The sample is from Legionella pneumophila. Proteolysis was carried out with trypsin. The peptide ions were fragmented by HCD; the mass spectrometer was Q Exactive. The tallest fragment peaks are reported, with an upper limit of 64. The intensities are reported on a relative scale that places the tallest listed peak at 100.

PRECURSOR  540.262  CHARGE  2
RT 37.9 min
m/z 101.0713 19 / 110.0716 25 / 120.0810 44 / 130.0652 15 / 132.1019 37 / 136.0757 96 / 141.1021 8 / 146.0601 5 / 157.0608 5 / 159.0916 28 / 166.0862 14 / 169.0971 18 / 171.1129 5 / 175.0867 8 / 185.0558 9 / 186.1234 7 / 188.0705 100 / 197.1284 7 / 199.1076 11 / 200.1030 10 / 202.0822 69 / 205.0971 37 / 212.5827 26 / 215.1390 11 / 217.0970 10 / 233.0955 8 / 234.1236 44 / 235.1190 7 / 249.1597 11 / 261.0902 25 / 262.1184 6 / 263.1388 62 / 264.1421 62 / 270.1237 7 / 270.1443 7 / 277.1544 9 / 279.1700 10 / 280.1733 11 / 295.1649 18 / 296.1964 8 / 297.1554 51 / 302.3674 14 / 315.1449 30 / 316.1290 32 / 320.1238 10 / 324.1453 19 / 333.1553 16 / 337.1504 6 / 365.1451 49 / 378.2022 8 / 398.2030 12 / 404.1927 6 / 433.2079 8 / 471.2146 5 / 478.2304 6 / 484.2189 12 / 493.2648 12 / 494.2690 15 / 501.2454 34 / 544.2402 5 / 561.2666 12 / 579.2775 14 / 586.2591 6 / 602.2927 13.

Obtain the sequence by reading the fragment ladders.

The uncharged mass of the precursor at m/z 540.262 (2+) is 1078.509 Da.

y series read C-terminus first; origin at water plus a proton (19.018):
y1 205.0971: +186.0793 = W
y2 333.1553: +128.0582 = Q
y3 404.1927: +71.0374 = A
y4 501.2454: +97.0527 = P
y5 602.2927: +101.0473 = T
MH+ - last y ion: 477.22 = residues left unassigned

b series | from N-terminus | start H+ (1.007):
b2 202.0822: +201.0749 = a gap that fits N + S (order open)
b3 365.1451: +163.0629 = Y
b4 478.2304: +113.0853 = L/I
b5 579.2775: +101.0471 = T

Together the steps give <gap 201.0749>YLTPAQW, with each open stretch written as its mass. Read L as L or I.

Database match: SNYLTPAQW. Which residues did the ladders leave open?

201.0749 = SN (calculated 201.075)
Total: 1078.508 Da calculated, 1078.509 Da from the precursor.

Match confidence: secure, 99%
Annotation: 101.0713 is imm Q; 136.0757 is imm Y; 159.0916 is imm W; 185.0558 is b2-NH3; 202.0822 is b2; 205.0971 is y1; 270.1443 is internal TPA; 297.1554 is internal PAQ; 315.1449 is y2-H2O; 316.1290 is y2-NH3; 333.1553 is y2; 337.1504 is a3; 365.1451 is b3; 378.2022 is internal YLT; 398.2030 is internal TPAQ; 404.1927 is y3; 478.2304 is b4; 484.2189 is y4-NH3; 501.2454 is y4; 561.2666 is b5-H2O; 579.2775 is b5; 602.2927 is y5